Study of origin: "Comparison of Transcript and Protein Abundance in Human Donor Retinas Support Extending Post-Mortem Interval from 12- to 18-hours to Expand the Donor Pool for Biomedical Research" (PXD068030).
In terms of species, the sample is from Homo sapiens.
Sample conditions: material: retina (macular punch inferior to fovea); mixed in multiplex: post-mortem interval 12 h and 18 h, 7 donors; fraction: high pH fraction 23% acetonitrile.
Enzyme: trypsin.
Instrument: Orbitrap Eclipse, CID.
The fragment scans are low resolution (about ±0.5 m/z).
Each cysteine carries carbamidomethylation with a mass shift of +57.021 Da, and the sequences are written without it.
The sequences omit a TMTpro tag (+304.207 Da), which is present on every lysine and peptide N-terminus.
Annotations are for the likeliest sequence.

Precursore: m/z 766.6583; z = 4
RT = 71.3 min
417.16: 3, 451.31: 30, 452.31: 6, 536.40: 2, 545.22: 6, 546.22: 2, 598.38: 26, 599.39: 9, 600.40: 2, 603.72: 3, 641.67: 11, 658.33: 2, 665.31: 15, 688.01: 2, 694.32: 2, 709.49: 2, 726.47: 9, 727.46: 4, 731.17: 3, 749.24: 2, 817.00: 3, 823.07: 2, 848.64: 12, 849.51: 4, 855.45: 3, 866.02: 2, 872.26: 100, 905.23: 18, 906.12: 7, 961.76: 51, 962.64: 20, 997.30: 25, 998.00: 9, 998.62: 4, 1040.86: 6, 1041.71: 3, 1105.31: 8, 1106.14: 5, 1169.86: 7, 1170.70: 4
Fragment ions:
451.31,y1
452.31,y1 iso1
598.38,y2
599.39,y2 iso1
709.49,y3-NH3
726.47,y3
727.46,y3 iso1
848.64,b14++
855.45,y4
905.23,b15++
961.76,b16++
997.30,b17++
998.62,b7-NH3
1040.86,b18++
1105.31,b19++
1169.86,b20++
Peptide call: DLAQAPDMQGGHAVLIASEEQFK 0.90
Modifications: only the fixed ones
Chemical formula: C122[13C]14H217N31[15N]4O42S
Calculated monoisotopic mass: 3062.5992 Da
Precursor mass error: +1.6 ppm
Bonds covered: 9 of 22
From protein: Lethal(2) giant larvae protein homolog 1 (LLGL1, Q15334)
Location: 812-834
Species: Homo sapiens
Neutral mass: 3062.604 Da